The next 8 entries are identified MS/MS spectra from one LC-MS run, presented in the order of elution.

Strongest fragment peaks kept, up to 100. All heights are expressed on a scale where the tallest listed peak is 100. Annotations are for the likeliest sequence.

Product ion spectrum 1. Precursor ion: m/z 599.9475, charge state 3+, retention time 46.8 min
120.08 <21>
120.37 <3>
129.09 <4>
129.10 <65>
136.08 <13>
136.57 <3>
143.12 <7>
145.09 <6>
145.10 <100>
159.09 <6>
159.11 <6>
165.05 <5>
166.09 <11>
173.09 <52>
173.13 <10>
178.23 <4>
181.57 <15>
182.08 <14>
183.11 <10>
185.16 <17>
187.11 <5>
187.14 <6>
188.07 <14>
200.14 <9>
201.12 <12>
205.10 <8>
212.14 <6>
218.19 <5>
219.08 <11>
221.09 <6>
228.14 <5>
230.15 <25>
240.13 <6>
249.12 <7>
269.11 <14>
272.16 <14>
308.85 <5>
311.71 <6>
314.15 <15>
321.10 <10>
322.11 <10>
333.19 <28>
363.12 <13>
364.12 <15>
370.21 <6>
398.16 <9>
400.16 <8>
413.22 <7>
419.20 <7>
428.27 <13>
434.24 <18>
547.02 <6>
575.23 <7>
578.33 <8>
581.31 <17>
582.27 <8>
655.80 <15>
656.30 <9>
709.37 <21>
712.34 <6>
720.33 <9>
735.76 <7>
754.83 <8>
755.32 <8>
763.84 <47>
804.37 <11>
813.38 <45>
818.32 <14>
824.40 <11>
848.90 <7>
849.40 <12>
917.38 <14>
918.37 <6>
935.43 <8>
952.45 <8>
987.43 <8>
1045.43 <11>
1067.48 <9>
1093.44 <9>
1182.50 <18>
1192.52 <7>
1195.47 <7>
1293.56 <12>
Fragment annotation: 205.10 -> y1 +W | 333.19 -> y2 +K | 434.24 -> y3 +T | 581.31 -> y4 +F | 709.37 -> y6 +GA | 824.40 -> y7 +D | 952.45 -> y8 +Q | 1067.48 -> y9 +D | 1182.50 -> y10 +D | 655.80 -> y11^2+ +K | 720.33 -> y12^2+ +E | 763.84 -> y13^2+ +S | 813.38 -> y14^2+ +V | 848.90 -> y15^2+ +A | 173.09 -> b2 +TA | 272.16 -> b3 +V | 935.43 -> y8-NH3 | 1293.56 -> y11-NH3 | 754.83 -> y13-H2O^2+ | 755.32 -> y13-NH3^2+ | 804.37 -> y14-H2O^2+ | 145.10 -> a2 | 159.11 -> internal-VS-CO | 187.11 -> internal-VS | 212.14 -> internal-TK-H2O | 230.15 -> internal-TK | 249.12 -> internal-FT | 120.08 -> Imm-F | 159.09 -> Imm-W | 849.40 -> y15^2+ isotope
Top candidate: TAVSEKDDQDGAFTKW
Confidence in the match: 99%
Mods: none; Protein: Bleomycin hydrolase (BLMH, Q13867)

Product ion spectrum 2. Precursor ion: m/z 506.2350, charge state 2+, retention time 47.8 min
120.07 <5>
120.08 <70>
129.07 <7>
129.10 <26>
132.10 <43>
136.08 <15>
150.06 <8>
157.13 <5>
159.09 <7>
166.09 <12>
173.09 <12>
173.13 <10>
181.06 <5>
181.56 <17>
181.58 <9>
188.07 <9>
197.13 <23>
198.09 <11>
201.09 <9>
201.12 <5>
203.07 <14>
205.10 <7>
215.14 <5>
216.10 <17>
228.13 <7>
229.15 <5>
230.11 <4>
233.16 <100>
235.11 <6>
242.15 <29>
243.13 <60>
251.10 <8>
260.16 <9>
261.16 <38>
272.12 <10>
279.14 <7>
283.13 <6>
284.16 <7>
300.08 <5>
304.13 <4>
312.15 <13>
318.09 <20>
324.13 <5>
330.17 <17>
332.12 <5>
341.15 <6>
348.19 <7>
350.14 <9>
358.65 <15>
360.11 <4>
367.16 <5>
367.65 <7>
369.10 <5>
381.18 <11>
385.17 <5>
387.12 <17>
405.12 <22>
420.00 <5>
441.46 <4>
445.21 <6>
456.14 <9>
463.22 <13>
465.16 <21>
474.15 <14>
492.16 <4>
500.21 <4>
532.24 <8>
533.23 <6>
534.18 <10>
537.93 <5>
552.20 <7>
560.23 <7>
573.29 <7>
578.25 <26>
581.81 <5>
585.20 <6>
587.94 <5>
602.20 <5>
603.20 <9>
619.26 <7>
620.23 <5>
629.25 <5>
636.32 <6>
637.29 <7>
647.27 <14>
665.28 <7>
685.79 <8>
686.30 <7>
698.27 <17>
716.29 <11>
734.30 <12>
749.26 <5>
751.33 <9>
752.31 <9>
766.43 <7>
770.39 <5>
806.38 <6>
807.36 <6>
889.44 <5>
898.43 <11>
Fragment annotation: 132.10 -> y1 +L | 260.16 -> y2 +Q | 261.16 -> b2 +IF | 348.19 -> b3 +S | 463.22 -> b4 +D | 578.25 -> b5 +D | 665.28 -> b6 +S | 752.31 -> b7 +S | 242.15 -> y2-H2O | 243.13 -> y2-NH3 | 330.17 -> y3-NH3 | 445.21 -> b4-H2O | 560.23 -> b5-H2O | 647.27 -> b6-H2O | 734.30 -> b7-H2O | 233.16 -> a2 | 300.08 -> internal-SDD-H2O | 318.09 -> internal-SDD | 332.12 -> internal-FSD-H2O | 350.14 -> internal-FSD | 405.12 -> internal-SDDS | 465.16 -> internal-FSDD | 120.08 -> Imm-F
Top candidate: IFSDDSSQL
Confidence in the match: 99%
Mods: none; Protein: Neural cell adhesion molecule 1 (NCAM1, P13591)

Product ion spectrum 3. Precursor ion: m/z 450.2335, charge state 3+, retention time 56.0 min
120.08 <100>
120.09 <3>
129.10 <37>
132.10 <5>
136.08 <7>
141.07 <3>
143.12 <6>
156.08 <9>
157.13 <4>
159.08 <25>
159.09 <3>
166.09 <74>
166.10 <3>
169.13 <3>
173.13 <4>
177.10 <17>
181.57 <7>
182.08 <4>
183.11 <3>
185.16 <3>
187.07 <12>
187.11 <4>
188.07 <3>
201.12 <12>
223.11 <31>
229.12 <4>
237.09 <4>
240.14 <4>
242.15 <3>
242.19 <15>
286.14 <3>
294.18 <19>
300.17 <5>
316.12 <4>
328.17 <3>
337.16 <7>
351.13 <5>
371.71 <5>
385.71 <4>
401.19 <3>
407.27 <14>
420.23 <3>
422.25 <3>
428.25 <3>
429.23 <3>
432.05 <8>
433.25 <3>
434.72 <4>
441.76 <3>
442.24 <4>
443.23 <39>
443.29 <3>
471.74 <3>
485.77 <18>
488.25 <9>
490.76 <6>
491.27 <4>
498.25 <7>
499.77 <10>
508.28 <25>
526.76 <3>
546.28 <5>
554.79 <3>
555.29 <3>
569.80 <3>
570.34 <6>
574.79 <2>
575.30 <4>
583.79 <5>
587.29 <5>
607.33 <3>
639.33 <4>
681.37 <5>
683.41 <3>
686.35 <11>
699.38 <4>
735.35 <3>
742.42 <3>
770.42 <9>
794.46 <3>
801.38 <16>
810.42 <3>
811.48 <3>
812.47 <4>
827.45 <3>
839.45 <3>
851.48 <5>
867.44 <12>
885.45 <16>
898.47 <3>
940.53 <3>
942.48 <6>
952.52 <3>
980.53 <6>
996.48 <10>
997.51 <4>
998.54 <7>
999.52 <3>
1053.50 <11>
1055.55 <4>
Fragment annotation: 166.09 -> y1 +F | 223.11 -> y2 +G | 187.07 -> b2 +DA | 316.12 -> b3 +E | 770.42 -> b7 | 385.71 -> b7^2+ | 885.45 -> b8 +D | 443.23 -> b8^2+ | 998.54 -> b9 +L | 499.77 -> b9^2+ | 508.28 -> y9-H2O^2+ | 639.33 -> b6-H2O | 867.44 -> b8-H2O | 434.72 -> b8-NH3^2+ | 980.53 -> b9-H2O | 490.76 -> b9-H2O^2+ | 554.79 -> b10-H2O^2+ | 555.29 -> b10-NH3^2+ | 583.79 -> b11-NH3^2+ | 159.08 -> a2 | 201.12 -> internal-LD-CO | 229.12 -> internal-LD | 242.15 -> internal-LQ | 286.14 -> internal-GLD | 442.24 -> internal-RGLD | 120.08 -> Imm-F
Top candidate: DAEKRGLDLQGF
Confidence in the match: 99%
Mods: none; Protein: Aspartate aminotransferase, cytoplasmic (GOT1, P17174)

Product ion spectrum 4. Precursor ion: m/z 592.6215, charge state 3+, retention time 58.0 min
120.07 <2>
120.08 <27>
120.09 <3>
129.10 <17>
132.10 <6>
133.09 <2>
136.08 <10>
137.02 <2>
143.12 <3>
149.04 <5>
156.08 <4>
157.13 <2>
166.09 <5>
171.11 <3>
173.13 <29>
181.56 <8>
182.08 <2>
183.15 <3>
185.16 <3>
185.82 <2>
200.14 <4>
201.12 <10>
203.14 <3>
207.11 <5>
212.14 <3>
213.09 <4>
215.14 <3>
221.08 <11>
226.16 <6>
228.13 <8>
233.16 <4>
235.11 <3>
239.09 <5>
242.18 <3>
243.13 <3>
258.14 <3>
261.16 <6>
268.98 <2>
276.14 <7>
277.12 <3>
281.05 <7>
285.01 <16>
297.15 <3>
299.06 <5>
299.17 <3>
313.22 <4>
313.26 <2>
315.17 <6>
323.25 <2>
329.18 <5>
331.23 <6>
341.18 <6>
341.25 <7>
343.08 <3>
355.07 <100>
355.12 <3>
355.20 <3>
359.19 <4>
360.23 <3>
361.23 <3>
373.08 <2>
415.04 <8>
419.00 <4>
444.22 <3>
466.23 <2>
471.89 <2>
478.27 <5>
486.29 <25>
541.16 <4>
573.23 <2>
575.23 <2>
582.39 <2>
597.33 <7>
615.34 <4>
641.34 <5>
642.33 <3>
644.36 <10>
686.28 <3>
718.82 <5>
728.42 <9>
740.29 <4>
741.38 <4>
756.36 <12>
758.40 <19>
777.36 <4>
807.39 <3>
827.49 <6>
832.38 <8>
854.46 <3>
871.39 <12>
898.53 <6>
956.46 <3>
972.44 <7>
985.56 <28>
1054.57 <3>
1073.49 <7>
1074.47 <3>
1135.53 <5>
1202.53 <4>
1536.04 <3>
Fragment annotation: 132.10 -> y1 +L | 203.14 -> y2 +A | 331.23 -> y3 +K | 478.27 -> y4 +M[Oxidation] | 641.34 -> y5 +Y | 756.36 -> y6 +D | 871.39 -> y7 +D | 242.18 -> b2 +KL | 341.25 -> b3 +V | 644.36 -> b6 +SSE | 758.40 -> b7 +N | 1135.53 -> b10 +FDD | 313.22 -> y3-H2O | 323.25 -> b3-H2O | 741.38 -> b7-NH3 | 313.26 -> a3 | 541.16 -> internal-DDYM[Oxidation] | 120.08 -> Imm-F | 136.08 -> Imm-Y
Top candidate: KLVSSENFDDYM[Oxidation]KAL
Confidence in the match: 99%
Mods: oxidation on M12; Protein: Myelin P2 protein (PMP2, P02689)

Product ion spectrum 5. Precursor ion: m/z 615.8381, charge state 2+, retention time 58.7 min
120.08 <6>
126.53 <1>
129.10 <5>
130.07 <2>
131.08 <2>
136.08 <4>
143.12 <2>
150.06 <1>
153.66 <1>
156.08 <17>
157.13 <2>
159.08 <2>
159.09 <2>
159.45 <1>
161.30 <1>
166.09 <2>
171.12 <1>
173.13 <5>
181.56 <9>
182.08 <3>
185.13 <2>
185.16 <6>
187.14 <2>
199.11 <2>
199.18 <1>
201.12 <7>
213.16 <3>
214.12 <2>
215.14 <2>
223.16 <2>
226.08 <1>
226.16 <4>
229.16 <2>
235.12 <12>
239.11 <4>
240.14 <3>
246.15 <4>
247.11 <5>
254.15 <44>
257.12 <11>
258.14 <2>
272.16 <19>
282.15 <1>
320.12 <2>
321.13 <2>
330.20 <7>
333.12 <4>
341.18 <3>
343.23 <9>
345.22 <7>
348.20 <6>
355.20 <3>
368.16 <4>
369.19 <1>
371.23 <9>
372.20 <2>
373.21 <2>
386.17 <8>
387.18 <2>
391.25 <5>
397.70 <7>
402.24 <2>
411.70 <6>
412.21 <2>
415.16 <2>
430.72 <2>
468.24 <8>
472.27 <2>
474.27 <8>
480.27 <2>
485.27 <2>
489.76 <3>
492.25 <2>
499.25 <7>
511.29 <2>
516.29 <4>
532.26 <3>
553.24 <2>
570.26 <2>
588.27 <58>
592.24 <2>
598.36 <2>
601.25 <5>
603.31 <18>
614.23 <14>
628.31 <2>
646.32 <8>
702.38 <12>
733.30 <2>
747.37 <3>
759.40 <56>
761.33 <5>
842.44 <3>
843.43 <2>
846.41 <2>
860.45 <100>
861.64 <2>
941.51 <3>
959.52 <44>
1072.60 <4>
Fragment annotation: 345.22 -> y3 +GRL | 474.27 -> y4 +E | 603.31 -> y5 +E | 702.38 -> y6 +V | 759.40 -> y7 +G | 860.45 -> y8 +T | 430.72 -> y8^2+ | 959.52 -> y9 +V | 480.27 -> y9^2+ | 1072.60 -> y10 +I | 159.08 -> b2 +AS | 272.16 -> b3 +I | 371.23 -> b4 +V | 472.27 -> b5 +T | 842.44 -> y8-H2O | 843.43 -> y8-NH3 | 941.51 -> y9-H2O | 254.15 -> b3-H2O | 511.29 -> b6-H2O | 131.08 -> a2 | 343.23 -> a4 | 173.13 -> internal-SI-CO | 185.16 -> internal-IV-CO | 201.12 -> internal-SI | 213.16 -> internal-IV | 240.14 -> internal-VTG-H2O | 258.14 -> internal-VTG
Top candidate: ASIVTGVEEGRL
Confidence in the match: 99%
Mods: none

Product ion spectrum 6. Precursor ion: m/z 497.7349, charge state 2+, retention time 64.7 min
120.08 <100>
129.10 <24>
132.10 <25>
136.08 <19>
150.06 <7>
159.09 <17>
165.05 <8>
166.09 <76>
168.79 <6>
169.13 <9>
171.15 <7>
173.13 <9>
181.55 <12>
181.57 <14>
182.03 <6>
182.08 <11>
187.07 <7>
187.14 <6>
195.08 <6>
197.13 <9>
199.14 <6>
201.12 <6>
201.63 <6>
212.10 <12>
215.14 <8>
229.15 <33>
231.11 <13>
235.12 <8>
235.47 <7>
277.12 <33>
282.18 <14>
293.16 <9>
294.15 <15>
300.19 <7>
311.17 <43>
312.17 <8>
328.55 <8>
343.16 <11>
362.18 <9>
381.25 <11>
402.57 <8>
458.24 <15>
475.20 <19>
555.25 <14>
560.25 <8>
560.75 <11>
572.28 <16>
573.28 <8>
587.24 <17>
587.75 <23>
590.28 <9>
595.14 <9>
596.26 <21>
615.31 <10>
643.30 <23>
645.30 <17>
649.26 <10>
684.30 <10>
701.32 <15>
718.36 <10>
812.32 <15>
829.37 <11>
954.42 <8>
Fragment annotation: 166.09 -> y1 +F | 294.15 -> y2 +Q | 684.30 -> y5 +FNE | 212.10 -> b2 +NP | 311.17 -> b3 +V | 458.24 -> b4 +F | 572.28 -> b5 +N | 701.32 -> b6 +E | 829.37 -> b7 +Q | 277.12 -> y2-NH3 | 195.08 -> b2-NH3 | 293.16 -> b3-H2O | 555.25 -> b5-NH3 | 120.08 -> Imm-F
Top candidate: NPVFNEQF
Confidence in the match: 99%
Mods: none; Protein: Synaptotagmin-1 (SYT1, P21579)

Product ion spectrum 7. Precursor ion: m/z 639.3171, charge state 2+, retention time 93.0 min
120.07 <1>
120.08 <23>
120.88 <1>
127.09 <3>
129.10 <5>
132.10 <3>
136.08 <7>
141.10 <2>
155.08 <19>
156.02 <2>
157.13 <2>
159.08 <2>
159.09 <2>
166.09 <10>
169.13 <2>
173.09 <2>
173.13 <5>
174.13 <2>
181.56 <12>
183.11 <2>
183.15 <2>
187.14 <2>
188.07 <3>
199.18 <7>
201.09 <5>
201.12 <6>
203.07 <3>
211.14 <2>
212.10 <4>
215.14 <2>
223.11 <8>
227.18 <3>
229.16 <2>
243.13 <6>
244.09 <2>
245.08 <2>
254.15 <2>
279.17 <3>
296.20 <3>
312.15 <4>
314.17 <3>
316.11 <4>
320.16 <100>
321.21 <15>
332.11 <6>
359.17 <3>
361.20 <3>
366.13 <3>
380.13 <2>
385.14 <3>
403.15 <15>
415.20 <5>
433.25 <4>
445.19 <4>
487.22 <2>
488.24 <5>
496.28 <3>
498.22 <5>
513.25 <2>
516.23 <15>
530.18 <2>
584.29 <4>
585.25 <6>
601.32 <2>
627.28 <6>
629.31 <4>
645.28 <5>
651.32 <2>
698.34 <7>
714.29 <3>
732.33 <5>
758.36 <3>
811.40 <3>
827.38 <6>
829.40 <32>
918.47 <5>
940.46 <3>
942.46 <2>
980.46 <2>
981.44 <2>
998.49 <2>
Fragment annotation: 166.09 -> y1 +F | 223.11 -> y2 +G | 320.16 -> y3 +P | 433.25 -> y4 +L | 201.12 -> b2 +IS | 445.19 -> b4 +DE | 516.23 -> b5 +A | 629.31 -> b6 +L | 758.36 -> b7 +E | 183.11 -> b2-H2O | 498.22 -> b5-H2O | 827.38 -> b8-H2O | 940.46 -> b9-H2O | 173.13 -> a2 | 488.24 -> a5 | 601.32 -> a6 | 127.09 -> internal-PG-CO | 155.08 -> internal-PG | 173.09 -> internal-EA-CO | 183.15 -> internal-LP-CO | 201.09 -> internal-EA | 203.07 -> internal-SD | 211.14 -> internal-LP | 215.14 -> internal-LE-CO | 243.13 -> internal-LE | 245.08 -> internal-DE | 314.17 -> internal-EAL | 316.11 -> internal-DEA | 332.11 -> internal-SDE | 403.15 -> internal-SDEA | 120.08 -> Imm-F
Top candidate: ISDEALESLPGF
Confidence in the match: 99%
Mods: none; Protein: Glycerophosphocholine cholinephosphodiesterase ENPP6 (ENPP6, Q6UWR7)

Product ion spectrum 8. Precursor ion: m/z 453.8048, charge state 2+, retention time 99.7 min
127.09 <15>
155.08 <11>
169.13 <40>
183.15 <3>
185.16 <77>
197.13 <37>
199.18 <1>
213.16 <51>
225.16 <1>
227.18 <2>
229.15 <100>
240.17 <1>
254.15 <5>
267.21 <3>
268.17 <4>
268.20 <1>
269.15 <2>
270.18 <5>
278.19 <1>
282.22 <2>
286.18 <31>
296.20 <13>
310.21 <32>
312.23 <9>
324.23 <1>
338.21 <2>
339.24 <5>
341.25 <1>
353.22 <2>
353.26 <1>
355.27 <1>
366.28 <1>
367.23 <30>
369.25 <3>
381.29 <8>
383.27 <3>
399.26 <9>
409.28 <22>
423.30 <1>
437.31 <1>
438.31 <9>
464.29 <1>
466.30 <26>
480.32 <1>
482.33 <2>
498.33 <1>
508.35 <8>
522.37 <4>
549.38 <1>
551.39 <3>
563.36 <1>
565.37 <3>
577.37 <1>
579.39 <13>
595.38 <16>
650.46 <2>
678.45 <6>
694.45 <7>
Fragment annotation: 229.15 -> y2 +PL | 286.18 -> y3 +G | 399.26 -> y4 +L | 498.33 -> y5 +V | 595.38 -> y6 +P | 694.45 -> y7 +V | 213.16 -> b2 +VI | 312.23 -> b3 +V | 409.28 -> b4 +P | 508.35 -> b5 +V | 678.45 -> b7 +LG | 268.17 -> y3-H2O | 185.16 -> a2 | 381.29 -> a4 | 650.46 -> a7 | 127.09 -> internal-GP-CO | 155.08 -> internal-GP | 169.13 -> internal-VP-CO | 197.13 -> internal-VP | 270.18 -> internal-VLG | 296.20 -> internal-VPV | 310.21 -> internal-IVP | 367.23 -> internal-PVLG | 464.29 -> internal-PVLGP
Top candidate: VIVPVLGPL
Confidence in the match: 99%
Mods: none; Protein: Myelin-oligodendrocyte glycoprotein (MOG, Q16653)

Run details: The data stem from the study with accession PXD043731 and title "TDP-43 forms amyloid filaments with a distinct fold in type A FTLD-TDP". The specimen is from Homo sapiens. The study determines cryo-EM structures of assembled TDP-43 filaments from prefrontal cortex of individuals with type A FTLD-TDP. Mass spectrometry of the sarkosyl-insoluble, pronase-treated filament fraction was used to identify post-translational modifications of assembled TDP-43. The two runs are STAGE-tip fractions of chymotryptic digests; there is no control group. Proteins were cut into peptides with chymotrypsin. Acquisition: HCD on Orbitrap Eclipse.